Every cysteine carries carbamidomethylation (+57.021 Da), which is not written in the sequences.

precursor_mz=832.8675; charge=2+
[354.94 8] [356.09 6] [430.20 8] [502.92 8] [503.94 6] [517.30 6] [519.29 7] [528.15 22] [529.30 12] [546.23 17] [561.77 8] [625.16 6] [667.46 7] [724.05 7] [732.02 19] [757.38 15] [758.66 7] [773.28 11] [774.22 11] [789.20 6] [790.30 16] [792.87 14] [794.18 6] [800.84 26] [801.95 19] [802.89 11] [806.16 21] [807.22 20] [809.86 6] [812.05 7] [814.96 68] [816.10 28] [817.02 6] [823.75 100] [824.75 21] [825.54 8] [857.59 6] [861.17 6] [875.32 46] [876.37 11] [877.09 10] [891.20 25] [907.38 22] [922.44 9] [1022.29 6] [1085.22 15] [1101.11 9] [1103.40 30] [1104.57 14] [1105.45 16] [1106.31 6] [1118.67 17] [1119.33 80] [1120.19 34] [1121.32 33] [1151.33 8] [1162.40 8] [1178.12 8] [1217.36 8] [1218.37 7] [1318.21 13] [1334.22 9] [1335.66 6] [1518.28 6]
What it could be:
1) MAQTNPM(ox)PGSM(ox)GPWK, 85%
2) MAQTNPM(ox)P(ox)GSMGPWK, 10%
Too few site-determining ions to place the modification firmly.
Modified residues: oxidation on M7 and oxidation on M11 | Molecular formula: C70H109N19O22S3 | Calculated monoisotopic mass: 1663.7157 Da | Error: +2.9 ppm | Share of listed intensity explained: 37% | Cleavages seen: 5 of 14 | Species: Rattus norvegicus | Residues the ladder does not order: M1-A2, Q3-N5, P8-G12, P13-K15
Fragment ions for the leading candidate: {"430.20": "y3", "528.15": "b5-H2O", "546.23": "b5", "625.16": "b6-H2O", "732.02": "y13²⁺", "773.28": "b7-NH3", "790.30": "b7", "823.75": "precursor-H2O²⁺", "875.32": "y8", "876.37": "y8 M+1", "1022.29": "y9", "1119.33": "y10", "1120.19": "y10 M+1", "1217.36": "b12-H2O"}

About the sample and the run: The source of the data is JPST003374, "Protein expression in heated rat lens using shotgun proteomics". Sample details: material: lens. The peptides come from proteins digested with trypsin. Acquisition details: instrument LTQ Orbitrap, fragmentation CID. MS2 resolution: low (0.5 m/z tolerance).